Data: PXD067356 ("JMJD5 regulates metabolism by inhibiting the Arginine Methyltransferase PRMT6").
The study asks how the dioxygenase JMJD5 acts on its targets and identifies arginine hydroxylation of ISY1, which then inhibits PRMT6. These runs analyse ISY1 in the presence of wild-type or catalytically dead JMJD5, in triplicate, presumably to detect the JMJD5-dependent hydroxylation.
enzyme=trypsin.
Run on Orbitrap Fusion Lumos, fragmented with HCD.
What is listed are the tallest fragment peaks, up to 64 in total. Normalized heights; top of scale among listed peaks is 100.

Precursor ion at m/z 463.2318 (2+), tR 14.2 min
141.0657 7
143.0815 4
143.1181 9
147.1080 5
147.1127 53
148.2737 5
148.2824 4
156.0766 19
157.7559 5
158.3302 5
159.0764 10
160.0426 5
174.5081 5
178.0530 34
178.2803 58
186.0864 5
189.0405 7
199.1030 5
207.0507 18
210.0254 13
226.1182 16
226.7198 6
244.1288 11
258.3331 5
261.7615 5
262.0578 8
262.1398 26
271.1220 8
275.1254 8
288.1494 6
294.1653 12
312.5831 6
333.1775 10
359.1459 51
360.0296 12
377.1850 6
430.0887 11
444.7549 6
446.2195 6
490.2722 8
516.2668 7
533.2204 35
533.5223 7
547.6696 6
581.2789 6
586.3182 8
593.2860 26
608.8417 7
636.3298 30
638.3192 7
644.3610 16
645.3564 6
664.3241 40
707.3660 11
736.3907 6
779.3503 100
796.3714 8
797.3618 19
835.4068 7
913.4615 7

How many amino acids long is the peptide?
A total of 8 residues.

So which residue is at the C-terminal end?
K = lysine.

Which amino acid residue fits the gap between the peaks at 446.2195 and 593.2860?
Difference 147.0665, in line with phenylalanine (F) (residue mass 147.0684).

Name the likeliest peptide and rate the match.
MRGTFADK
ID confidence: 0.99

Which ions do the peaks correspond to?
779.3503 (b7+) | 147.1127 (y1+) | 664.3241 (b6+) | 636.3298 (a6+) | 262.1398 (y2+) | 593.2860 (b5+) | 244.1288 (y2-H2O+) | 333.1775 (y3+) | 271.1220 (b2-NH3+) | 638.3192 (y6+) | 288.1494 (b2+) | 377.1850 (int. GTFA) | 446.2195 (b4+)

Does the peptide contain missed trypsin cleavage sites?
Yes, 1; the enzyme did not cut after R2.

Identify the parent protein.
U2 small nuclear ribonucleoprotein B'' (SNRPB2, P08579, Homo sapiens), residues 94 to 101; the same sequence is also encoded elsewhere (other genes: 1).

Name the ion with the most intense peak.
That peak, m/z 779.3503, is b7+: the first 7 residues (MRGTFAD), charge 1+.